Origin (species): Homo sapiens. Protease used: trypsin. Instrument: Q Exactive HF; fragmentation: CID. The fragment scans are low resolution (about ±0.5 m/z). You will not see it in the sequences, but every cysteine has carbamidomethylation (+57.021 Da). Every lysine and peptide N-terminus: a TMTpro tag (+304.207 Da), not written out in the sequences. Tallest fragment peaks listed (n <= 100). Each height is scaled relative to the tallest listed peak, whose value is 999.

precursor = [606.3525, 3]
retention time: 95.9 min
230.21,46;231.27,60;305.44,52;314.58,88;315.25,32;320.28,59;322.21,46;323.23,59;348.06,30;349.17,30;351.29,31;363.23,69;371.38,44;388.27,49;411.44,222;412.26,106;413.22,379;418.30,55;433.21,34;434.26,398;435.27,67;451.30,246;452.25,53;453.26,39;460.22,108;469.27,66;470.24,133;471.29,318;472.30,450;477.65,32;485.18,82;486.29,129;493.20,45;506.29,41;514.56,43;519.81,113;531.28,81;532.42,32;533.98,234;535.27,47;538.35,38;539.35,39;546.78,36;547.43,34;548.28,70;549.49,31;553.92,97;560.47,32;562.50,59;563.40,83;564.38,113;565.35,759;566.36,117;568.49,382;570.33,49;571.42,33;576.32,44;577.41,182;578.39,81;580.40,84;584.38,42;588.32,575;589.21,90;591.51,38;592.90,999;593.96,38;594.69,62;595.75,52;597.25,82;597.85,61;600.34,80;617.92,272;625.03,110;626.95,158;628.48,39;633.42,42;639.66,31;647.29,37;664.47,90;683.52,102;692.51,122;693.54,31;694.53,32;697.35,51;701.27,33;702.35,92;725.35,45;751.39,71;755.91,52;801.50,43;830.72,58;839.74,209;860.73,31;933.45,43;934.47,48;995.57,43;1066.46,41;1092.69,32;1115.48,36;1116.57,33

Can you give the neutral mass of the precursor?
1816.036 Da; that is (m/z − 1.00728) times 3.

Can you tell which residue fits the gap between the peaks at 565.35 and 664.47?
The gap comes to 99.12. The residue that fits is valine (V), residue mass 99.07.

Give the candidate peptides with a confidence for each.
EPPPPPFSVNK - near certain

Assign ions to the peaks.
451.30 y1; 565.35 y2; 664.47 y3; 751.39 y4; 995.57 y6; 1092.69 y7; 692.51 y10++; 434.26 b1; 531.28 b2; 628.48 b3; 725.35 b4; 460.22 b6++; 1066.46 b7; 533.98 b7++; 577.41 b8++; 626.95 b9++; 568.49 b8-H2O++; 617.92 b9-H2O++; 435.27 b1 iso1; 452.25 y1 iso1; 532.42 b2 iso1; 566.36 y2 iso1

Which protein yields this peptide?
Inositol polyphosphate 5-phosphatase OCRL (OCRL, Q01968), residues 176 to 186.

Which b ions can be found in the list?
b1, b2, b3, b4, b6, b7, b8 and b9.

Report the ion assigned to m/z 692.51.
The peak at m/z 692.51 is assigned to y10++, which represents the last 10 residues (PPPPPFSVNK), charge 2+.

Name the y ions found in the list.
y1, y2, y3, y4, y6, y7 and y10.